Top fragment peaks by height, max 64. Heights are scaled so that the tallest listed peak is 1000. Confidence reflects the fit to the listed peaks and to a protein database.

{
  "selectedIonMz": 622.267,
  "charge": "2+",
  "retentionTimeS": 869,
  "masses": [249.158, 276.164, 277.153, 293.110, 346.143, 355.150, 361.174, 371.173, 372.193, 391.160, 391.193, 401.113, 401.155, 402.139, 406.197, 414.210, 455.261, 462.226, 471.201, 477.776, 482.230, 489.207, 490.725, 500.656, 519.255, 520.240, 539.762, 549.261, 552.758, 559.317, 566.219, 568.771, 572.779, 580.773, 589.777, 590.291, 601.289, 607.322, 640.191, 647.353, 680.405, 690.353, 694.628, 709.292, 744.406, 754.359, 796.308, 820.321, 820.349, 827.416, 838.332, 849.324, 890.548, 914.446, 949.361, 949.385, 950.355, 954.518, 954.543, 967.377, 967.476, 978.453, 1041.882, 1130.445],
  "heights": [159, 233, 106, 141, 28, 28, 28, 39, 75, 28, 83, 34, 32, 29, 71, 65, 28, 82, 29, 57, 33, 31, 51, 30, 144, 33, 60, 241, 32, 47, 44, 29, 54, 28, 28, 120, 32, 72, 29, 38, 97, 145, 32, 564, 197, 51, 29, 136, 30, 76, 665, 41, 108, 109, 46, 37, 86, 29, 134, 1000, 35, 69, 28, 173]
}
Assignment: LYEEC[Carbamidomethyl]SADTR
Chance of being right: 0.99
PTMs: carbamidomethylation on C5 | Molecular formula: C50H78N14O21S | Explained intensity: 59% | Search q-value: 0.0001
Fragment assignments: 276.164 is y_2 | 391.193 is y_3 | 462.226 is y_4 | 549.261 is y_5 | 709.292 is y_6 | 355.150 is y_6^2 | 838.332 is y_7 | 967.377 is y_8 | 1130.445 is y_9 | 277.153 is b_2 | 406.197 is b_3 | 346.143 is y_6-H2O^2 | 820.321 is y_7-H2O | 949.361 is y_8-H2O | 950.355 is b_8-H2O | 249.158 is a_2 | 293.110 is internal YE

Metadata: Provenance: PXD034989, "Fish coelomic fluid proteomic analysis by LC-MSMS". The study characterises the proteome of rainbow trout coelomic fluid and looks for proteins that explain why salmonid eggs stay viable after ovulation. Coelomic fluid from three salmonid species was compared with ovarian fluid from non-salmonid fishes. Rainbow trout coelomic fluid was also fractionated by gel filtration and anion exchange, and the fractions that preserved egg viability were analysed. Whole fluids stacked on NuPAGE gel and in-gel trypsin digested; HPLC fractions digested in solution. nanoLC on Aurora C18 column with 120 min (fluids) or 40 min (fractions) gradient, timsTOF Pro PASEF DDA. Proteins were subjected to digestion with trypsin. The spectra were recorded on timsTOF Pro.